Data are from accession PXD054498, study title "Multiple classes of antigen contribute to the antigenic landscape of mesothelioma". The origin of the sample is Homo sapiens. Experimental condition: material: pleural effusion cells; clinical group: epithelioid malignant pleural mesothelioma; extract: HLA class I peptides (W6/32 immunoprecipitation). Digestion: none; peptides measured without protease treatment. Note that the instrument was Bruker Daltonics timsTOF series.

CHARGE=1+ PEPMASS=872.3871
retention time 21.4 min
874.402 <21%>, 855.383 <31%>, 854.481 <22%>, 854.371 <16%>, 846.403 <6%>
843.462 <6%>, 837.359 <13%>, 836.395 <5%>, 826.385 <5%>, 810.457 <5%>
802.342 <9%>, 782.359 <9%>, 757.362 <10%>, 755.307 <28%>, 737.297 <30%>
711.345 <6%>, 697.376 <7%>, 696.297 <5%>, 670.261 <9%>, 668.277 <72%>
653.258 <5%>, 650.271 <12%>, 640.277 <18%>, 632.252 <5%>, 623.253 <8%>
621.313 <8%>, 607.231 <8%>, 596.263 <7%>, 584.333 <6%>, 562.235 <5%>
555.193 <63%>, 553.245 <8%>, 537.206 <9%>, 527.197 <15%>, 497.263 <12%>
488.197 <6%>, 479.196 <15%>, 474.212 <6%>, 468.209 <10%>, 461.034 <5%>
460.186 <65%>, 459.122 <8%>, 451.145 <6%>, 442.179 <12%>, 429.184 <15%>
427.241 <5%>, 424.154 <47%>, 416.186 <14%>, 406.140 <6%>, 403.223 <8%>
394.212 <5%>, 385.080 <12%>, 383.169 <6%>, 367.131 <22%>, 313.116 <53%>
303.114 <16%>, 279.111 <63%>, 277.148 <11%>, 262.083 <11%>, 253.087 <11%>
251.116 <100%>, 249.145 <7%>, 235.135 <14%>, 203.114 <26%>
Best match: DHNGMLSV [99%]
Mods: none; Precursor mass error: -6.9 ppm; Matched intensity: 34%; Taxon: Homo sapiens
Peak assignments:
- 303.11: int. NGM
- 367.13: b3
- 406.14: b4-H2O
- 416.19: int. NGML
- 424.15: b4
- 527.20: a5
- 555.19: b5
- 640.28: a6
- 650.27: b6-H2O
- 668.28: b6
- 737.30: b7-H2O
- 755.31: b7
- 757.36: y7
- 854.37: parent-H2O